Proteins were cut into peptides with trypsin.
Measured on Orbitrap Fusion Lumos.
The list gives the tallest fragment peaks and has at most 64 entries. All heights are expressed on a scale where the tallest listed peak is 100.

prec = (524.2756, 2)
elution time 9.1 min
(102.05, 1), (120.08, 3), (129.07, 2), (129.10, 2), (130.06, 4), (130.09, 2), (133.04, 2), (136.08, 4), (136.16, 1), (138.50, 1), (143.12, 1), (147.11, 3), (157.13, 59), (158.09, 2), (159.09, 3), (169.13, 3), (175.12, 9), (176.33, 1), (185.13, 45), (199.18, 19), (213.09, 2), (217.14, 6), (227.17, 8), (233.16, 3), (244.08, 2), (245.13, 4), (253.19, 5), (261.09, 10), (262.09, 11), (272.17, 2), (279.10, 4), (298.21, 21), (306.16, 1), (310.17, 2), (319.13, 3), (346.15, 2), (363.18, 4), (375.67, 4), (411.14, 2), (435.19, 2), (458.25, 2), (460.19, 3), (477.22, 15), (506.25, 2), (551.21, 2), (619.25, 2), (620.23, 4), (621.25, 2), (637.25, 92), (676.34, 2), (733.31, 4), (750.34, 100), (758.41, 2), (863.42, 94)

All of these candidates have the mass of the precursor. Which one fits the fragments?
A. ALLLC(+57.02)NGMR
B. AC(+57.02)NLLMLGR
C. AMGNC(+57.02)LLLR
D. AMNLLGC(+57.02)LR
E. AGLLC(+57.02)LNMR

It's A: ALLLC(+57.02)NGMR. Totals of matched b and y ions: 11 for A, 1 for B, 1 for C, 1 for D and 3 for E.

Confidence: almost certain, 99%
Fragment matches: 133.04 = immonium C(cam) | 157.13 = a2 | 158.09 = y1-NH3 | 175.12 = y1 | 185.13 = b2 | 199.18 = internal-LL-CO | 227.17 = internal-LL | 298.21 = b3 | 306.16 = y2 | 319.13 = y5(2+) | 346.15 = y3-NH3 | 363.18 = y3 | 375.67 = y6(2+) | 460.19 = y4-NH3 | 477.22 = y4 | 620.23 = y5-NH3 | 637.25 = y5 | 733.31 = y6-NH3 | 750.34 = y6 | 863.42 = y7